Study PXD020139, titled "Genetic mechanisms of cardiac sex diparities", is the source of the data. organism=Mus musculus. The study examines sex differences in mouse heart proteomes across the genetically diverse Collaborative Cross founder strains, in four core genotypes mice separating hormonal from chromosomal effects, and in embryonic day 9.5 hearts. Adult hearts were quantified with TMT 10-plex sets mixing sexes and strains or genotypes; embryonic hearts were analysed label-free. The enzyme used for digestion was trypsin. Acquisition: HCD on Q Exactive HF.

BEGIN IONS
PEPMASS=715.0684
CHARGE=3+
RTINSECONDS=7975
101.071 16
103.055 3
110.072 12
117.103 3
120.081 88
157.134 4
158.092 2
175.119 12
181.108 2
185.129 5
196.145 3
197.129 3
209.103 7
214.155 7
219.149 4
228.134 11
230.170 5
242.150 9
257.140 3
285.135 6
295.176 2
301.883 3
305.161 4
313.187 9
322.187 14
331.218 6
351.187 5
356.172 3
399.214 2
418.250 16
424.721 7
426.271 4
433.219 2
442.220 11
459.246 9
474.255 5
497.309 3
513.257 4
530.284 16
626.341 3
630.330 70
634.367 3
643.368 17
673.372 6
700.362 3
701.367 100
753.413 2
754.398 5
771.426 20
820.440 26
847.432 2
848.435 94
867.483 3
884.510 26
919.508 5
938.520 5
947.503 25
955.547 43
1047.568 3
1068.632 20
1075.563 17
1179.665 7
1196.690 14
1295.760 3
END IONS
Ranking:
1. (tmt)-TSPDAFVQIALQLAHFR | 0.99
Modified residues: a TMT 6/10/11-plex tag on the N-terminus
Molecular formula: C96[13C]4H156N25[15N]O26
Matched intensity: 93%
Bond coverage: 15 of 16
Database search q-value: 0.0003
From protein: Carnitine O-palmitoyltransferase 1, muscle isoform (Cpt1b, Q924X2)
Position in protein: 564-580
Organism: Mus musculus
Order not fixed by the main ion series: P3-D4
Assigned peaks: 101.071 (immonium Q) | 110.072 (immonium H) | 120.081 (immonium F) | 157.134 (internal IA-CO) | 158.092 (y1-NH3) | 175.119 (y1) | 181.108 (internal AH-CO) | 185.129 (internal IA) | 209.103 (internal AH) | 214.155 (internal QI-CO) | 228.134 (internal VQ) | 230.170 (cleaved tag) | 242.150 (internal QI) | 257.140 (internal HF-CO) | 285.135 (internal HF) | 305.161 (y2-NH3) | 313.187 (internal QIA) | 322.187 (y2) | 331.218 (b1) | 356.172 (internal AHF) | 418.250 (b2) | 426.271 (internal QIAL) | 442.220 (y3-NH3) | 459.246 (y3) | 513.257 (y4-NH3) | 530.284 (y4) | 626.341 (y5-NH3) | 630.330 (b4) | 643.368 (y5) | 673.372 (a5) | 701.367 (b5) | 754.398 (y6-NH3) | 771.426 (y6) | 820.440 (a6) | 848.435 (b6) | 867.483 (y7-NH3) | 884.510 (y7) | 919.508 (a7) | 938.520 (y8-NH3) | 947.503 (b7) | 955.547 (y8) | 1047.568 (a8) | 1068.632 (y9) | 1075.563 (b8) | 1179.665 (y10-NH3) | 1196.690 (y10) | 1295.760 (y11)